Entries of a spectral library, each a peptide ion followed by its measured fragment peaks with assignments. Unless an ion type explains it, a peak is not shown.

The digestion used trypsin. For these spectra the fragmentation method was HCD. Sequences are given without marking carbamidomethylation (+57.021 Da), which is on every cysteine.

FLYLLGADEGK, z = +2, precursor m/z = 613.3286
86.097 65 L/I immonium
101.072 8 internal-GA-CO
102.056 3 E immonium
120.081 100 F immonium
129.066 3 internal-GA
129.102 15 y_1-H2O
130.086 7 y_1-NH3
136.076 56 Y immonium
147.113 12 y_1
171.113 5 internal-LG
186.124 3 y_2-H2O
187.108 9 y_2-NH3
204.134 19 y_2
233.165 78 a_2
244.093 6 internal-GAD
245.076 4 internal-DE
249.160 27 internal-LY-CO
261.160 52 b_2
277.155 20 internal-LY
315.166 12 y_3-H2O
333.177 14 y_3
357.176 5 internal-LGAD
373.136 3 internal-GADE
390.238 6 internal-LYL
424.223 18 b_3
448.205 12 y_4
519.241 8 y_5
576.263 46 y_6
689.347 40 y_7
802.430 19 y_8
965.494 24 y_9
Match probability: 0.99

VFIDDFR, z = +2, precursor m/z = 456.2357
72.082 42 V immonium
86.097 100 L/I immonium
120.081 82 F immonium
158.092 3 y_1-NH3
175.119 9 y_1
201.124 7 internal-ID-CO
219.149 18 a_2
229.119 2 internal-ID
247.144 5 b_2
322.188 20 y_2
437.215 3 y_3
552.241 5 y_4
665.326 11 y_5
812.399 4 y_6
Match probability: 0.99

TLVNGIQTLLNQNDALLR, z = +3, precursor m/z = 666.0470
172.072 5 internal-NG
175.119 20 y_1
185.129 5 internal-AL
185.165 20 internal-LV-CO
187.144 100 a_2
213.160 17 internal-LV
214.119 5 internal-VN
215.139 51 b_2
228.134 6 internal-LN
243.109 8 internal-NQ
271.140 7 internal-VNG
285.156 12 internal-NGI
288.203 11 y_2
401.286 6 y_3
406.225 6 y_7-H2O++
472.324 30 y_4
581.332 7 b_6-NH3
587.351 19 y_5
701.396 35 y_6
809.453 11 b_8-H2O
812.433 8 y_7-NH3
827.462 6 b_8
829.454 23 y_7
926.465 16 y_8-NH3
943.497 58 y_8
1039.561 10 y_9-NH3
1056.581 30 y_9
1169.658 6 y_10
Match probability: 0.99

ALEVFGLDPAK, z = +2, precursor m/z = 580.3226
84.045 12 E-H2O immonium
84.081 7 K-NH3 immonium
86.097 83 L/I immonium
102.056 13 E immonium
120.081 30 F immonium
129.103 12 y_1-H2O
130.087 7 y_1-NH3
141.102 6 internal-PA-CO
143.119 3 internal-GL-CO
147.113 22 y_1
157.134 100 a_2
169.097 7 internal-PA
171.112 3 internal-GL
185.129 77 b_2
200.140 3 y_2-H2O
201.124 38 y_2-NH3
205.097 3 internal-FG
211.108 3 internal-EV-H2O
215.139 6 internal-LE-CO
218.150 10 y_2
219.150 4 internal-VF-CO
229.119 14 internal-EV
243.134 9 internal-LE
247.145 2 internal-VF
284.125 2 internal-DPA
286.140 4 internal-GLD
297.193 4 y_3-H2O
314.171 31 b_3
315.203 87 y_3
374.207 3 y_7++
430.231 13 y_4
433.207 9 internal-EVFG
543.315 4 y_5
600.336 28 y_6
747.404 42 y_7
846.473 18 y_8
957.501 3 y_9-H2O
975.515 15 y_9
Match probability: 0.99